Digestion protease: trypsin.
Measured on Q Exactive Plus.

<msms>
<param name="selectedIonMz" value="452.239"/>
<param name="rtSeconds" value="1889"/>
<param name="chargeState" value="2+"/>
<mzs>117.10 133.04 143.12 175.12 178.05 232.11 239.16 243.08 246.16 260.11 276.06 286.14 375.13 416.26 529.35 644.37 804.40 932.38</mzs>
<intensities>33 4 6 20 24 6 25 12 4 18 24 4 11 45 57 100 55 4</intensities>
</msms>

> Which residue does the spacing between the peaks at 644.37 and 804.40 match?
The two peaks differ by 160.03; this matches cysteine (C) with carbamidomethylation, residue mass 160.03.

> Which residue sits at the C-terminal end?
R = arginine.

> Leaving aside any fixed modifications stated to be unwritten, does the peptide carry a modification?
Yes. Modification(s): carbamidomethylation on C2.

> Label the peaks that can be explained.
Imm-C(cam) (133.04), y1 (175.12), a2 (232.11), y2 (246.16), b2 (260.11), internal C[Carbamidomethyl]D (276.06), internal DLG (286.14), b3 (375.13), y4 (416.26), y5 (529.35), y6 (644.37), y7 (804.40)

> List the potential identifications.
1. VC[Carbamidomethyl]DLGLAR [99%]

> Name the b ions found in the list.
b2 and b3.

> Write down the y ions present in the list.
y1, y2, y4, y5, y6 and y7.